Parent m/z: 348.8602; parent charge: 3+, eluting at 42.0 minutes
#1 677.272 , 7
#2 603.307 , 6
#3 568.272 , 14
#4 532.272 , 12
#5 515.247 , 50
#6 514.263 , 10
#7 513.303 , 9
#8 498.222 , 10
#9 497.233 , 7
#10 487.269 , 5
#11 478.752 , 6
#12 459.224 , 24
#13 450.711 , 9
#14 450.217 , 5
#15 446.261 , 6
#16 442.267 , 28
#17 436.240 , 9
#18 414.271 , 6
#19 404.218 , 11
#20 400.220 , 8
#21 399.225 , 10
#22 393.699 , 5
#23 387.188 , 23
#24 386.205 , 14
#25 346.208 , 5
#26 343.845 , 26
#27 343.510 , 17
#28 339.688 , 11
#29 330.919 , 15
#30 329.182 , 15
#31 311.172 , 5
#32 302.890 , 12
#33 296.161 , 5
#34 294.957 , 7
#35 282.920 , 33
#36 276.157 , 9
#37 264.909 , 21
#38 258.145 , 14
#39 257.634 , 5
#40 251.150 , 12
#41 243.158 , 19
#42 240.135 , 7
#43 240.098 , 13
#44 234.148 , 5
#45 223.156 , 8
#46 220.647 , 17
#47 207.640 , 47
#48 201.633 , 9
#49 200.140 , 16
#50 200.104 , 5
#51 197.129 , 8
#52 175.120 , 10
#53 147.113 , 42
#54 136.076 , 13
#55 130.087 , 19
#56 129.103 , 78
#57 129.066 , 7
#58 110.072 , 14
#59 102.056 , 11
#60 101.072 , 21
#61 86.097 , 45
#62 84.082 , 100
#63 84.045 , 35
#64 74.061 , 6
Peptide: AKEIAQQEK
Chance of being right: 99%
Alternative assignments: none close
PTMs: none
Monoisotopic mass: 1043.5611 Da
Precursor error: -2.2 ppm
Bonds covered: 8 of 8
Protein: RNA polymerase-associated protein RTF1 (RTF1, P53064)
Residues: 509-517
Observed mass: 1043.559 Da
Order not fixed by the main ion series: none
Matched peaks:
#1 677.272 , 7 <n/a>
#2 603.307 , 6 <y5>
#3 568.272 , 14 <n/a>
#4 532.272 , 12 <y4>
#5 515.247 , 50 <y4-NH3>
#6 514.263 , 10 <y4-H2O>
#7 513.303 , 9 <b5>
#8 498.222 , 10 <n/a>
#9 497.233 , 7 <n/a>
#10 487.269 , 5 <y8++>
#11 478.752 , 6 <y8-NH3++>
#12 459.224 , 24 <n/a>
#13 450.711 , 9 <n/a>
#14 450.217 , 5 <n/a>
#15 446.261 , 6 <n/a>
#16 442.267 , 28 <b4>
#17 436.240 , 9 <n/a>
#18 414.271 , 6 <a4>
#19 404.218 , 11 <y3>
#20 400.220 , 8 <n/a>
#21 399.225 , 10 <n/a>
#22 393.699 , 5 <n/a>
#23 387.188 , 23 <y3-NH3>
#24 386.205 , 14 <y3-H2O>
#25 346.208 , 5 <n/a>
#26 343.845 , 26 <n/a>
#27 343.510 , 17 <n/a>
#28 339.688 , 11 <n/a>
#29 330.919 , 15 <n/a>
#30 329.182 , 15 <b3>
#31 311.172 , 5 <b3-H2O>
#32 302.890 , 12 <n/a>
#33 296.161 , 5 <n/a>
#34 294.957 , 7 <n/a>
#35 282.920 , 33 <n/a>
#36 276.157 , 9 <y2>
#37 264.909 , 21 <n/a>
#38 258.145 , 14 <y2-H2O>
#39 257.634 , 5 <y4-H2O++>
#40 251.150 , 12 <n/a>
#41 243.158 , 19 <n/a>
#42 240.135 , 7 <n/a>
#43 240.098 , 13 <n/a>
#44 234.148 , 5 <n/a>
#45 223.156 , 8 <n/a>
#46 220.647 , 17 <n/a>
#47 207.640 , 47 <n/a>
#48 201.633 , 9 <n/a>
#49 200.140 , 16 <b2>
#50 200.104 , 5 <n/a>
#51 197.129 , 8 <n/a>
#52 175.120 , 10 <n/a>
#53 147.113 , 42 <y1>
#54 136.076 , 13 <n/a>
#55 130.087 , 19 <y1-NH3>
#56 129.103 , 78 <y1-H2O>
#57 129.066 , 7 <n/a>
#58 110.072 , 14 <n/a>
#59 102.056 , 11 <Imm-E>
#60 101.072 , 21 <Imm-Q>
#61 86.097 , 45 <Imm-L/I>
#62 84.082 , 100 <Imm-K-NH3>
#63 84.045 , 35 <Imm-E-H2O>
#64 74.061 , 6 <y1++>

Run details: Species: Saccharomyces cerevisiae. The study asks how nucleocytoplasmic shuttling of the yeast mRNA decay factor Xrn1, imported by the karyopherin Kap120 through two nuclear localization sequences, controls mRNA synthesis and decay. Proteomics runs profile the interactome of FLAG-tagged Xrn1 purified from yeast. Sample details: treatment: anti-FLAG pull-down (bait Xrn1-FLAG); extract: SDS-PAGE in-gel tryptic digest. The digest was prepared with trypsin. The instrument was Q Exactive, and the fragmentation method was HCD.